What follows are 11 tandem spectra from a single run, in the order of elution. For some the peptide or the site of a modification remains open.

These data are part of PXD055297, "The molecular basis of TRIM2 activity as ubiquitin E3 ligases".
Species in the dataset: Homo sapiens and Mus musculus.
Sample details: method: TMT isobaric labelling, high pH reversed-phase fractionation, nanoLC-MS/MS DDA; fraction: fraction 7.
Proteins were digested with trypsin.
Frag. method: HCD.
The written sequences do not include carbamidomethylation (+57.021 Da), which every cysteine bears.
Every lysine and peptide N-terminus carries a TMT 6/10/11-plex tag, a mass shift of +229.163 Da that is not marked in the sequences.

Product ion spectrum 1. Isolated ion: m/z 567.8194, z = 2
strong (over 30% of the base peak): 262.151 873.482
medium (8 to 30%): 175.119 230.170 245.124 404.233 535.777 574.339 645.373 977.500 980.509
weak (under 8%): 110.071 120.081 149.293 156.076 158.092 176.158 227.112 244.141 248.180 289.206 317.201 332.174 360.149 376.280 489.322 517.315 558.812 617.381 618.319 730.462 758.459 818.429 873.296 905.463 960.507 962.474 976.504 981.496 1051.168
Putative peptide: SSIGAIDSR (0.99)
Bonds covered: 8 of 8
Taxon: Mus musculus
Fragment matches: 175.119 is y1; 262.151 is y2; 618.319 is y6; 818.429 is y8; 317.201 is b1; 404.233 is b2; 517.315 is b3; 574.339 is b4; 645.373 is b5; 758.459 is b6; 873.482 is b7; 960.507 is b8; 158.092 is y1-NH3; 244.141 is y2-H2O; 245.124 is y2-NH3; 360.149 is y3-NH3; 289.206 is a1; 489.322 is a3; 617.381 is a5; 730.462 is a6; 558.812 is p-H2O(2+); 230.170 is intact tag

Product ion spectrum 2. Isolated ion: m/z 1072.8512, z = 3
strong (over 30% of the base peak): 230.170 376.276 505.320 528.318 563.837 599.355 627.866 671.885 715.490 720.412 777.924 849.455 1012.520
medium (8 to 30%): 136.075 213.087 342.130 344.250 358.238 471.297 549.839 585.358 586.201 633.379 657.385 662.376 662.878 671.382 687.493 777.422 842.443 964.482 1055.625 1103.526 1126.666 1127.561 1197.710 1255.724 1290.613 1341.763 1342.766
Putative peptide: QKPENAAGSPDEEDYDYESQEK (0.99)
Bonds covered: 15 of 21
Taxon: Mus musculus
Fragment matches: 376.276 is y1; 505.320 is y2; 633.379 is y3; 720.412 is y4; 849.455 is y5; 1012.520 is y6; 1290.613 is y8; 715.490 is b2; 471.297 is b4(2+); 1055.625 is b5; 528.318 is b5(2+); 1126.666 is b6; 563.837 is b6(2+); 1197.710 is b7; 599.355 is b7(2+); 627.866 is b8(2+); 1341.763 is b9; 671.382 is b9(2+); 777.422 is b11(2+); 662.376 is b9-H2O(2+); 687.493 is a2; 213.087 is internal-PD; 342.130 is internal-PDE; 586.201 is internal-PDEED; 136.075 is immonium Y; 230.170 is intact tag; 671.885 is b9(2+) iso1; 777.924 is b11(2+) iso1; 1342.766 is b9 iso1

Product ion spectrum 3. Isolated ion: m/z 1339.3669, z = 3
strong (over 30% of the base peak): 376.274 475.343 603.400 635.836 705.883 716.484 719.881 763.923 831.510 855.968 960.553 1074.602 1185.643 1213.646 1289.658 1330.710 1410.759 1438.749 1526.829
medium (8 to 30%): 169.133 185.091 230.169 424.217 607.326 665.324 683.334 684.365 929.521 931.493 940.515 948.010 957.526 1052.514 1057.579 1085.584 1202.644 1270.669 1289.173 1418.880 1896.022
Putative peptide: RQESQVQQGPAPPTQTSAPSPSPVGAQNEDLQVK isolated at M+1 (0.99)
Bonds covered: 19 of 33
Taxon: Mus musculus
Fragment matches: 376.274 is y1; 475.343 is y2; 603.400 is y3; 716.484 is y4; 831.510 is y5; 960.553 is y6; 1074.602 is y7; 1202.644 is y8; 1330.710 is y10; 1526.829 is y12; 763.923 is y12(2+); 855.968 is y14(2+); 948.010 is y16(2+); 1289.173 is y23(2+); 957.526 is b6; 1085.584 is b7; 1213.646 is b8; 607.326 is b8(2+); 1270.669 is b9; 635.836 is b9(2+); 684.365 is b10(2+); 1438.749 is b11; 719.881 is b11(2+); 931.493 is b15(2+); 1057.579 is y7-NH3; 1185.643 is y8-NH3; 940.515 is b6-NH3; 1410.759 is a11; 185.091 is internal-PS; 424.217 is internal-PPTQ; 230.169 is intact tag

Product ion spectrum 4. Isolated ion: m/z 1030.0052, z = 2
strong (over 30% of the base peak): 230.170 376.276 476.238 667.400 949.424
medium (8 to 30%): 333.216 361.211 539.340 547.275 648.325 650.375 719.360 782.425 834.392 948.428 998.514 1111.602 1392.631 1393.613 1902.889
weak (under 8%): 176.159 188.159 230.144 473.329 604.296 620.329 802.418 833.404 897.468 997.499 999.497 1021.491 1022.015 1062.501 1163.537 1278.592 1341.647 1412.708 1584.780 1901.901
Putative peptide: MDATAN[Deamidated]DITNDQYK (0.55); else MDATANDITN[Deamidated]DQYK (0.30)
Taxon: Mus musculus
Fragment matches, taking the likeliest candidate: 376.276 is y1; 539.340 is y2; 667.400 is y3; 782.425 is y4; 361.211 is b1; 476.238 is b2; 547.275 is b3; 648.325 is b4; 719.360 is b5; 834.392 is b6; 949.424 is b7; 1062.501 is b8; 1163.537 is b9; 1392.631 is b11; 650.375 is y3-NH3; 333.216 is a1; 620.329 is a4; 1021.491 is p-NH3(2+); 230.170 is intact tag

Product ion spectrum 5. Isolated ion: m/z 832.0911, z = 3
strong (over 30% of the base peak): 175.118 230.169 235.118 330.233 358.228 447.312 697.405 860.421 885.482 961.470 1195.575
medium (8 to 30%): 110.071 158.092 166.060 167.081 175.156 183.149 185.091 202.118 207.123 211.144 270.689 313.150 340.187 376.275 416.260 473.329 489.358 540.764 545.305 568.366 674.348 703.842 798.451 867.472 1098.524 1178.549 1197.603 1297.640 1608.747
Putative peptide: QPLETSPSQTPHTWEEAGLR isolated at M+1 (0.99)
Bonds covered: 13 of 19
Taxon: Mus musculus
Fragment matches: 175.118 is y1; 416.260 is y4; 545.305 is y5; 674.348 is y6; 860.421 is y7; 961.470 is y8; 1098.524 is y9; 1195.575 is y10; 358.228 is b1; 568.366 is b3; 697.405 is b4; 798.451 is b5; 885.482 is b6; 158.092 is y1-NH3; 540.764 is y9-H2O(2+); 1178.549 is y10-NH3; 703.842 is y12-H2O(2+); 867.472 is b6-H2O; 330.233 is a1; 167.081 is internal-SP-H2O; 183.149 is internal-PL-CO; 185.091 is internal-SP; 207.123 is internal-PH-CO; 211.144 is internal-PL; 235.118 is internal-PH; 313.150 is internal-PSQ; 340.187 is internal-PLE; 110.071 is immonium H; 230.169 is intact tag

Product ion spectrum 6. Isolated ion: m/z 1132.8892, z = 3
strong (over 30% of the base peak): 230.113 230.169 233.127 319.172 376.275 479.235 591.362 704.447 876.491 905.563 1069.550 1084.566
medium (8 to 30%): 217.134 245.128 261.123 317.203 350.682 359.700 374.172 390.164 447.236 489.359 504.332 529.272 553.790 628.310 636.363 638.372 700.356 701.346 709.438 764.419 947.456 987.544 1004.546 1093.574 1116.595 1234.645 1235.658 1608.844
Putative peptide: SM[Oxidation]VHQEVNTEPYEPFETQQGDLSQK isolated at M+1 (0.85)
Bonds covered: 9 of 24
Taxon: Mus musculus
Fragment matches: 376.275 is y1; 504.332 is y2; 591.362 is y3; 704.447 is y4; 876.491 is y6; 1004.546 is y7; 317.203 is b1; 700.356 is b4; 350.682 is b4(2+); 479.235 is b6(2+); 987.544 is y7-NH3; 636.363 is b4-CH4SO; 764.419 is b5-CH4SO; 390.164 is internal-EPY; 230.169 is intact tag

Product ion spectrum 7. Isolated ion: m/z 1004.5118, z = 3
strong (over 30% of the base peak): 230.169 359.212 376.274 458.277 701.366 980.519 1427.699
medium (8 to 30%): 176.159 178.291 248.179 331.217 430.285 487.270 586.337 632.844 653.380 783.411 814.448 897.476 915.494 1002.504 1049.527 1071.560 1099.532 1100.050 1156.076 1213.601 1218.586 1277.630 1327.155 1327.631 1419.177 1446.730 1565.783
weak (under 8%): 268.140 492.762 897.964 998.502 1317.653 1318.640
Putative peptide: EVQDITSSEVETAEQRPTESW[Trp->Kynurenin]K (0.90)
Bonds covered: 13 of 21
Taxon: Mus musculus
Fragment matches: 376.274 is y1; 653.380 is y3; 980.519 is y6; 632.844 is y8(2+); 1565.783 is y11; 783.411 is y11(2+); 897.476 is y13(2+); 1099.532 is y17(2+); 1156.076 is y18(2+); 1213.601 is y19(2+); 1277.630 is y20(2+); 1327.155 is y21(2+); 359.212 is b1; 458.277 is b2; 586.337 is b3; 701.366 is b4; 814.448 is b5; 915.494 is b6; 1218.586 is b9; 1317.653 is b10; 1446.730 is b11; 1318.640 is b21(2+); 1071.560 is b8-H2O; 331.217 is a1; 430.285 is a2; 998.502 is p-H2O(3+); 230.169 is intact tag

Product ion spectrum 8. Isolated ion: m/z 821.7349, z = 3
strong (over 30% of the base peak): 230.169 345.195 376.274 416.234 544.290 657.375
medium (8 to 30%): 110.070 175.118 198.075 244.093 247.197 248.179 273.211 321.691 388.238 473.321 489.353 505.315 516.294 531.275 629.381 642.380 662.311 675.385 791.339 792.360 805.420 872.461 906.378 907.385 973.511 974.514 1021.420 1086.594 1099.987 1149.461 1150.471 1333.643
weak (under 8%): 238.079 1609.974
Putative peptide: WDMEDNEQVLTTEHEK isolated at M+1 (0.98)
Bonds covered: 10 of 15
Taxon: Mus musculus
Fragment matches: 376.274 is y1; 505.315 is y2; 642.380 is y3; 321.691 is y3(2+); 872.461 is y5; 973.511 is y6; 1086.594 is y7; 657.375 is y9(2+); 531.275 is b2; 662.311 is b3; 906.378 is b5; 1149.461 is b7; 110.070 is immonium H; 230.169 is intact tag; 907.385 is b5 iso1; 974.514 is y6 iso1; 1150.471 is b7 iso1

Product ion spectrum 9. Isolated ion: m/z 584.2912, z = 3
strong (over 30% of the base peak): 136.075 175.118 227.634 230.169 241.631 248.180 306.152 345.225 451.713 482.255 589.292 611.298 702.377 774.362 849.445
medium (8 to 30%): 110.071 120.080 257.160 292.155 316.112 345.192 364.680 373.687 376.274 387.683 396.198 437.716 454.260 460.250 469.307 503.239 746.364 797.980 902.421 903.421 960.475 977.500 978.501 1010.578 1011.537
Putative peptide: DHQ[Deamidated]YQFLEDAVR (0.99)
Bonds covered: 9 of 11
Fragment matches: 175.118 is y1; 345.225 is y3; 460.250 is y4; 589.292 is y5; 702.377 is y6; 849.445 is y7; 977.500 is y8; 482.255 is b2; 241.631 is b2(2+); 611.298 is b3; 306.152 is b3(2+); 774.362 is b4; 387.683 is b4(2+); 902.421 is b5; 451.713 is b5(2+); 257.160 is y2-NH3; 960.475 is y8-NH3; 454.260 is a2; 746.364 is a4; 316.112 is internal-EDA; 110.071 is immonium H; 120.080 is immonium F; 136.075 is immonium Y; 230.169 is intact tag; 903.421 is b5 iso1

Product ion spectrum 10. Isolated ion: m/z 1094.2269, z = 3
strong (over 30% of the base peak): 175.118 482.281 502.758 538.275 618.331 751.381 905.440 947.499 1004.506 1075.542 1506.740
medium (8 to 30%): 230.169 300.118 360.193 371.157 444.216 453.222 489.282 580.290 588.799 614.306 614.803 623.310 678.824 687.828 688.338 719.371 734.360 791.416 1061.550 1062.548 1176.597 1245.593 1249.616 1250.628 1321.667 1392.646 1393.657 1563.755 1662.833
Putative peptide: TSAETADVATSELLVNQASTNPVPGDGLHR isolated at M+1 (0.85)
Bonds covered: 14 of 29
Taxon: Mus musculus
Fragment matches: 175.118 is y1; 482.281 is y4; 751.381 is y7; 947.499 is y9; 1061.550 is y10; 1249.616 is y12; 489.282 is b3; 618.331 is b4; 719.371 is b5; 905.440 is b7; 1004.506 is b8; 1075.542 is b9; 1176.597 is b10; 1392.646 is b12; 580.290 is y5-NH3; 734.360 is y7-NH3; 1245.593 is b11-H2O; 230.169 is intact tag; 1062.548 is y10 iso1; 1250.628 is y12 iso1; 1393.657 is b12 iso1

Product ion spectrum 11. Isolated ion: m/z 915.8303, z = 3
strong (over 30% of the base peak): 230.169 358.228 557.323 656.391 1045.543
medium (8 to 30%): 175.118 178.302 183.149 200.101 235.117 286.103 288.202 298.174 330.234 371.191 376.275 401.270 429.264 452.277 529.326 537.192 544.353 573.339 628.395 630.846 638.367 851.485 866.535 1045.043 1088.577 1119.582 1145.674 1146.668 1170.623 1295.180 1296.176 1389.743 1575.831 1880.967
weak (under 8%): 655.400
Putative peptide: QAQVPISSESVEDIEKEELR isolated at M+1 (0.99)
Bonds covered: 12 of 19
Taxon: Mus musculus
Fragment matches: 175.118 is y1; 288.202 is y2; 452.277 is y5(2+); 1145.674 is y7; 573.339 is y7(2+); 630.846 is y8(2+); 1389.743 is y9; 1575.831 is y11; 1045.043 is y16(2+); 358.228 is b1; 429.264 is b2; 557.323 is b3; 656.391 is b4; 866.535 is b6; 330.234 is a1; 401.270 is a2; 529.326 is a3; 628.395 is a4; 200.101 is internal-AQ; 298.174 is internal-PIS; 230.169 is intact tag; 1045.543 is y16(2+) iso1; 1146.668 is y7 iso1